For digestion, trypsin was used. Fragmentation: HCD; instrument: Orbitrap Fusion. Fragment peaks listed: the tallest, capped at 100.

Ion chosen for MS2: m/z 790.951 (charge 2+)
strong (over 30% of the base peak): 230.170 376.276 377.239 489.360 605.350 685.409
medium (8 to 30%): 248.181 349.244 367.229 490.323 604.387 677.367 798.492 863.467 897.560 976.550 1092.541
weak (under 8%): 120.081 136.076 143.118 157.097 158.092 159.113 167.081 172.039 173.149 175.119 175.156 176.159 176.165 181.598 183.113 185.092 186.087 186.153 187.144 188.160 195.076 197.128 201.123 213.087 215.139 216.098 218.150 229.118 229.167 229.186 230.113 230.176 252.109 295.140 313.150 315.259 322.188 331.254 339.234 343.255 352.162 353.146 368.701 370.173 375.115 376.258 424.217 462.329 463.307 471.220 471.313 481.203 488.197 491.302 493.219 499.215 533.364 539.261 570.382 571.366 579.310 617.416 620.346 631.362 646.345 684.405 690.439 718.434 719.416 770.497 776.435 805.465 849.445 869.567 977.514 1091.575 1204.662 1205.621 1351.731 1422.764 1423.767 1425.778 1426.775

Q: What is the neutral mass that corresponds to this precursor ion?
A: 1579.887 Da, i.e. (m/z − 1.00728) × 2.

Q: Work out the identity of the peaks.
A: y(1) +K(tmt) (376.28), y(2) +I (489.36), y(3) +D (604.39), y(4) +D (719.42), y(5) +G (776.44), y(6) +S (863.47), y(7) +L (976.55), y(8) +D (1091.58), y(9) +I (1204.66), b(1) +(tmt)-F (377.24), b(2) +I (490.32), b(3) +D (605.35), b(4) +L (718.43), b(5) +S (805.47), b(7) +GD (977.51), b(8) +D (1092.54), b(9) +I (1205.62), a(1) (349.24), a(2) (462.33), a(4) (690.44), int LS-18 (183.11), int LS (201.12), int ID (229.12), int SGDD (375.12), imm F (120.08), tag ion (230.17)

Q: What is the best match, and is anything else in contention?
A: (tmt)-FIDLSGDDIK(tmt)
Confidence: 99%

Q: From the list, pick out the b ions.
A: b1, b2, b3, b4, b5, b7, b8 and b9.